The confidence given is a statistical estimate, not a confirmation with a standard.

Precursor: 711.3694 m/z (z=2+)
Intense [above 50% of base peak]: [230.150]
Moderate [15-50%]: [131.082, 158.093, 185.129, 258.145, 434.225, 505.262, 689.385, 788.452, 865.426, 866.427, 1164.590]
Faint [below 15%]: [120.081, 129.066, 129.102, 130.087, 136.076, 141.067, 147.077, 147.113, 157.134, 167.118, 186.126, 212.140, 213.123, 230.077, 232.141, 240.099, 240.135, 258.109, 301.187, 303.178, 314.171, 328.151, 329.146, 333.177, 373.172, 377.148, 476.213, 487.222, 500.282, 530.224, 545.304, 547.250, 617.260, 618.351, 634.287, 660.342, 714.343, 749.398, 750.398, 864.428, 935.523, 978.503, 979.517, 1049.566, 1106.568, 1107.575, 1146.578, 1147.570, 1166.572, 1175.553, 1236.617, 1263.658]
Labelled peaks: y1 (147.113); y3 (333.177); y4 (434.225); y5 (505.262); y6 (618.351); y7 (689.385); y8 (788.452); y9 (935.523); y10 (1049.566); y11 (1164.590); y12 (1263.658); b2 (258.145); b3 (373.172); b5 (634.287); b11 (1146.578); y1-H2O (129.102); y1-NH3 (130.087); y11-NH3 (1147.570); b2-H2O (240.135); b5-NH3 (617.260); a1 (131.082); a2 (230.150); int AL-CO (157.134); int AL (185.129); int DN (230.077); int VDN (329.146); int DNF (377.148); int VDNF (476.213); imm. F (120.081)
First choice: (cam)-TVDNFVALATGEK
Probability correct: 65%

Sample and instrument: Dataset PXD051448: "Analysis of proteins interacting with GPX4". The analysed material came from Homo sapiens. Sample conditions: strain: A375; material: cell lysate; genotype: overexpression of Flag-GPX4; extract: anti-Flag immunoprecipitation. Digested with trypsin. Tandem mass spectra were obtained on LTQ Orbitrap by means of HCD fragmentation.